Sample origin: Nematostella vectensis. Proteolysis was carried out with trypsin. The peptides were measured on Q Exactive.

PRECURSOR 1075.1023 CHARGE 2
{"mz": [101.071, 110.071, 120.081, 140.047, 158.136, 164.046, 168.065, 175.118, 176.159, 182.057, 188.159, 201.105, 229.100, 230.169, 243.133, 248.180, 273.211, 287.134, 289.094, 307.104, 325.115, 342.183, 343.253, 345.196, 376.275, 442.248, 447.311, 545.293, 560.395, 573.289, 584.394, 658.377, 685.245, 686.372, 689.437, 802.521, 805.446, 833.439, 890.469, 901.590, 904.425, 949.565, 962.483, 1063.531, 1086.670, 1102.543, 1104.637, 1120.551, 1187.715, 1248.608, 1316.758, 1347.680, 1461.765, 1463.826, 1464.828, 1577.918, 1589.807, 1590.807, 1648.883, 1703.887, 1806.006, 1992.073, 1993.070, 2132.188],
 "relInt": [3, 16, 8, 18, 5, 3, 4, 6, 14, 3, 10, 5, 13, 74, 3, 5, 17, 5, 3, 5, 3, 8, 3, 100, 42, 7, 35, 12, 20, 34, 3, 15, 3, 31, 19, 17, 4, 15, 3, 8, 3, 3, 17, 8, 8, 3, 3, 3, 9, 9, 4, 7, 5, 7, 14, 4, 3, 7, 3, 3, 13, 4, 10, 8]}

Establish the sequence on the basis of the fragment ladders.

Precursor at m/z 1075.1023 and 2+, hence neutral mass 2148.190 Da.

y-ion series, C-terminus onward, starting at 19.018 (water plus a proton):
y1 376.275: +357.257 = K(+229.16)
y2 447.311: +71.036 = A
y3 560.395: +113.084 = L/I
y4 689.437: +129.042 = E
y5 802.521: +113.084 = L/I
y6 901.590: +99.069 = V
y8 1086.670: +185.080 = a gap that may be A + N, or G + Q (this step gives no order)
y9 1187.715: +101.045 = T
y10 1316.758: +129.043 = E
y11 1463.826: +147.068 = F
From the last y ion up to MH+: 685.37 = a gap, left open

From the N-terminus, the b series, with one proton (1.007) as its origin:
b1 345.196: +344.189 = D with the terminal +229.16
b2 442.248: +97.052 = P
b3 573.289: +131.041 = M
b4 686.372: +113.083 = L/I
b5 833.439: +147.067 = F
b6 962.483: +129.044 = E
b7 1063.531: +101.048 = T
b8 1120.551: +57.020 = G
b9 1248.608: +128.057 = Q
b10 1347.680: +99.072 = V
b12 1589.807: +242.127 = a gap that may be E + L/I (this step gives no order)
Subtracting water and the last b ion from MH+: 541.38 = a gap, left open

Matched to (+229.16)-DPMIFETGQVIEIAK(+229.16), 2148.191 Da calc. The mass differences alone cannot distinguish L from I.

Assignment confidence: 0.99
Peaks accounted for: 345.196 (b1) | 230.169 (cleaved tag) | 376.275 (y1) | 447.311 (y2) | 573.289 (b3) | 686.372 (b4) | 560.395 (y3) | 689.437 (y4) | 962.483 (b6) | 802.521 (y5) | 658.377 (a4) | 833.439 (b5) | 229.100 (int(PM)) | 545.293 (a3) | 1187.715 (y9) | 1248.608 (b9) | 901.590 (y6) | 120.081 (imm. F) | 342.183 (int(PMI)) | 1086.670 (y8) | 1063.531 (b7) | 442.248 (b2) | 1347.680 (b10) | 1463.826 (y11) | 287.134 (int(TGQ)) | 201.105 (int(PM-CO)) | 1316.758 (y10) | 805.446 (a5) | 1102.543 (b8-H2O) | 1120.551 (b8) | 1589.807 (b12) | 101.071 (imm. Q) | 243.133 (int(IE))